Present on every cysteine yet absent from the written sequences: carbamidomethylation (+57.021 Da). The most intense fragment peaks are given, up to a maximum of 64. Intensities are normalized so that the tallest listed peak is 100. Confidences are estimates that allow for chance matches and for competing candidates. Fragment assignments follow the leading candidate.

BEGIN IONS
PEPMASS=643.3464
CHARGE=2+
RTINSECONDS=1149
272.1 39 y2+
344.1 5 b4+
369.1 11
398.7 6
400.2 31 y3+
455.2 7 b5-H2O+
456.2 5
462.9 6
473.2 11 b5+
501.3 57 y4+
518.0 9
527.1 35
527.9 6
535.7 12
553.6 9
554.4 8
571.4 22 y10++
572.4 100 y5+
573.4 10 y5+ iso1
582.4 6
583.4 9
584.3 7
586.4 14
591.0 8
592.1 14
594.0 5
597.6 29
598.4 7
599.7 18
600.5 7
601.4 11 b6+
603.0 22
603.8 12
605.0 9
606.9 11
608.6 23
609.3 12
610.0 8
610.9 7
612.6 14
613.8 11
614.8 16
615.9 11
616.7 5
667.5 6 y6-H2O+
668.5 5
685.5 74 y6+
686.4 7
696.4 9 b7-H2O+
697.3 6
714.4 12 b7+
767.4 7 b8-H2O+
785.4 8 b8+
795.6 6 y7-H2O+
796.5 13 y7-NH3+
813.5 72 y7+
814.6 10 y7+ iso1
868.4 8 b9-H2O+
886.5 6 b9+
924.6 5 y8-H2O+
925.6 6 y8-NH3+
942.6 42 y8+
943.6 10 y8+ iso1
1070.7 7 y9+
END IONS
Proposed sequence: SGAQEQLATKPR, 99%
Modified residues: none | Formula: C53H92N18O19 | Calculated monoisotopic mass: 1284.6786 Da | Error: -0.3 ppm | Share of listed intensity explained: 59% | Cleavages seen: 9 of 11 | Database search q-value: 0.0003 | Observed mass: 1284.678 Da | Residues the ladder does not order: S1-G2, P11-R12

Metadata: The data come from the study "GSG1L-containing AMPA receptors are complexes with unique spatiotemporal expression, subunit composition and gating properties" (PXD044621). Species sampled: Rattus norvegicus. The study characterises AMPA receptor complexes containing the auxiliary subunit GSG1L in rat brain. GSG1L-containing complexes were affinity purified from solubilized brain membranes of wild-type rats with three anti-GSG1L antibodies, with GSG1L knockout brain as negative control, and co-purified proteins were quantified by LC-MS/MS. Experimental condition: material: brain membranes; extract: affinity purified protein complexes, in-gel tryptic digest. Proteolysis was carried out with trypsin. MS used: LTQ Orbitrap Elite. Low-resolution MS/MS; allow 0.5 m/z on fragment masses.